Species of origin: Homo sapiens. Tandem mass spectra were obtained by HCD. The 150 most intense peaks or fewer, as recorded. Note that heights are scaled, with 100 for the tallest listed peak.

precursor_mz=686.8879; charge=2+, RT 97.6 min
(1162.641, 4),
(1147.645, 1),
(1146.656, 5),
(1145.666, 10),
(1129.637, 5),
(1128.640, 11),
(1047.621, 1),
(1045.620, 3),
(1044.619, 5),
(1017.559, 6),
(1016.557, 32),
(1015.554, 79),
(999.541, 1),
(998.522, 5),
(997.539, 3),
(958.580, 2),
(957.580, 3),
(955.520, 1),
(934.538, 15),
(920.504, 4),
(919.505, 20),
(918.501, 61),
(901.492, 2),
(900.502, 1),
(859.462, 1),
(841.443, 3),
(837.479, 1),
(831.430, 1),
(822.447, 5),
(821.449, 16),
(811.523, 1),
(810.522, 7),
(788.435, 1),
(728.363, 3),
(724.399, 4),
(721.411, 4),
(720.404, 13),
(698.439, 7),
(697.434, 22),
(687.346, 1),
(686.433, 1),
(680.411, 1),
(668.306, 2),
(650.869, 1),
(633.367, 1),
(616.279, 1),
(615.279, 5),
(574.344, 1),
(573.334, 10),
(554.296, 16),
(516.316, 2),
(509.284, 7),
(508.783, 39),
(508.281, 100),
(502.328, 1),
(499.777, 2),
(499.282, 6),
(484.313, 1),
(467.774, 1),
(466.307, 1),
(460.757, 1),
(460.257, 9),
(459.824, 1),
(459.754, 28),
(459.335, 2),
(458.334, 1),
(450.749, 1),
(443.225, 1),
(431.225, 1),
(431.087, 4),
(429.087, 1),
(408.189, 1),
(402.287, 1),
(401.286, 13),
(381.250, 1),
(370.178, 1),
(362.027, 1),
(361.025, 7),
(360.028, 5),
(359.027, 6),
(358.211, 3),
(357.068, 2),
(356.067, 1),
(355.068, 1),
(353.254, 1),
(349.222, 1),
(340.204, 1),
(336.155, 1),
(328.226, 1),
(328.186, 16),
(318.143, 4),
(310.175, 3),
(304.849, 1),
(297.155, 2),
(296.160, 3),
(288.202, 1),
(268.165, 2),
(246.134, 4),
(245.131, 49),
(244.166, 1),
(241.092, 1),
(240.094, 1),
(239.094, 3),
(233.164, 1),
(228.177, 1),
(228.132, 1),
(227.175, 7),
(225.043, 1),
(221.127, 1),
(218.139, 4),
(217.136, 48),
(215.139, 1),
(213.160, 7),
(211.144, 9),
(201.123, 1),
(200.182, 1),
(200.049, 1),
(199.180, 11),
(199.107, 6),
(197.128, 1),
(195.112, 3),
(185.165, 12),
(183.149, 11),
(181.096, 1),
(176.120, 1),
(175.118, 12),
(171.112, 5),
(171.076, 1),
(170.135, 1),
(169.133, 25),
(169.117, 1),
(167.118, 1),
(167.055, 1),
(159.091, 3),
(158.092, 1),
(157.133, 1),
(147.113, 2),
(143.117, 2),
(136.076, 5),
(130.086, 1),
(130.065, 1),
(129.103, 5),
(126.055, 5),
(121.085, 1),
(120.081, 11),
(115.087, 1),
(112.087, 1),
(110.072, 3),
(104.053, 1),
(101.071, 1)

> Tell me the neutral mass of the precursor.
Using (m/z − 1.00728) × 2, the mass is 1371.761 Da.

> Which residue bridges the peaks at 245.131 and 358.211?
The two peaks differ by 113.080; this matches leucine or isoleucine (L/I), residue mass 113.084.

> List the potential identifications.
LMLPPTFGDLLR, confident, 99%

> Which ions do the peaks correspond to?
[(508.281, "y9++"), (1015.554, "y9+"), (918.501, "y8+"), (245.131, "b2+"), (217.136, "a2+"), (508.783, "y9++ isotope"), (1016.557, "y9+ isotope"), (459.754, "y8++"), (919.505, "y8+ isotope"), (821.449, "y7+"), (720.404, "y6+"), (401.286, "y3+"), (175.118, "y1+"), (120.081, "imm. F"), (1128.640, "y10+"), (199.180, "int LL-CO"), (183.149, "int LP-CO"), (573.334, "y5+"), (460.257, "y8++ isotope"), (211.144, "int LP"), (227.175, "int LL"), (509.284, "y9++ 2nd isotope"), (1017.559, "y9+ 2nd isotope"), (199.107, "int PT"), (499.282, "y4-NH3+"), (822.447, "y7+ isotope"), (1129.637, "y10+ isotope"), (171.112, "int PT-CO"), (615.279, "int PPTFGD"), (998.522, "y9-NH3+"), (920.504, "y8+ 2nd isotope"), (721.411, "y6+ isotope"), (218.139, "a2+ isotope"), (246.134, "b2+ isotope"), (997.539, "y9-H2O+"), (195.112, "int PP"), (296.160, "int PPT"), (358.211, "b3+"), (516.316, "y4+"), (402.287, "y3+ isotope"), (104.053, "imm. M"), (616.279, "int PPTFGD isotope"), (450.749, "y8-H2O++"), (340.204, "b3-H2O+"), (288.202, "y2+"), (158.092, "y1-NH3+"), (112.087, "imm. R-NH3"), (167.118, "int PP-CO"), (460.757, "y8++ 2nd isotope"), (121.085, "imm. F isotope"), (181.096, "int PT-H2O"), (443.225, "int PPTF"), (200.182, "int LL-CO isotope"), (176.120, "y1+ isotope"), (228.177, "int LL isotope")]

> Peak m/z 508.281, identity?
mz=508.281; ion=y9++; description=the last 9 residues (PPTFGDLLR), charge 2+

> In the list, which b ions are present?
b2 and b3.

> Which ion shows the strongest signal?
The peak at m/z 508.281 is the ion y9++, which here means the last 9 residues (PPTFGDLLR), charge 2+.